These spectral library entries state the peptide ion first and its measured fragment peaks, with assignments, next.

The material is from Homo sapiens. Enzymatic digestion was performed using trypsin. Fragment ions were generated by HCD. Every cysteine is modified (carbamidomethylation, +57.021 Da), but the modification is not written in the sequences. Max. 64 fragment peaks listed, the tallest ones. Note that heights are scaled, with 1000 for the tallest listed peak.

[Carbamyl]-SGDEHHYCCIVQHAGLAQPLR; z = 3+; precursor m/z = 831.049
m/z 129.102 height 85, m/z 133.043 height 96 annotation Imm-C(cam), m/z 175.119 height 397 annotation y1, m/z 183.113 height 86, m/z 209.103 height 103 annotation HA internal,
m/z 221.104 height 92, m/z 246.127 height 135 annotation CI-CO internal, m/z 246.156 height 104, m/z 249.099 height 88, m/z 274.122 height 228 annotation CI internal,
m/z 312.156 height 97, m/z 368.230 height 127 annotation y3-NH3, m/z 385.255 height 205 annotation y3, m/z 404.124 height 92, m/z 472.251 height 232,
m/z 481.779 height 249 annotation y9^2, m/z 549.688 height 300, m/z 559.695 height 115, m/z 564.315 height 181, m/z 569.195 height 155 annotation b5,
m/z 573.688 height 173, m/z 581.195 height 181, m/z 584.352 height 291 annotation y5, m/z 584.730 height 87, m/z 595.192 height 319 annotation b9^2,
m/z 601.295 height 222, m/z 616.739 height 85, m/z 637.740 height 133, m/z 641.656 height 93, m/z 651.739 height 132 annotation b10^2,
m/z 663.252 height 102, m/z 697.440 height 126 annotation y6, m/z 706.259 height 98 annotation b6, m/z 716.324 height 118, m/z 754.456 height 1000 annotation y7,
m/z 786.349 height 113, m/z 787.378 height 98, m/z 788.479 height 737, m/z 814.336 height 268, m/z 814.459 height 138,
m/z 816.712 height 157, m/z 817.391 height 114, m/z 825.382 height 105 annotation prec-NH3^3, m/z 825.493 height 956 annotation y8, m/z 829.407 height 86,
m/z 869.329 height 100 annotation b7, m/z 893.462 height 100, m/z 893.958 height 132, m/z 916.447 height 115, m/z 916.993 height 129,
m/z 961.986 height 119 annotation y16^2, m/z 962.553 height 674 annotation y9, m/z 964.571 height 92, m/z 1031.461 height 304, m/z 1090.611 height 369 annotation y10,
m/z 1091.628 height 117, m/z 1144.557 height 104, m/z 1189.676 height 165 annotation y11, m/z 1258.602 height 130, m/z 1358.546 height 84,
m/z 1387.630 height 155, m/z 1388.662 height 96, m/z 1401.554 height 107, m/z 1486.597 height 97
Assignment confidence: 99%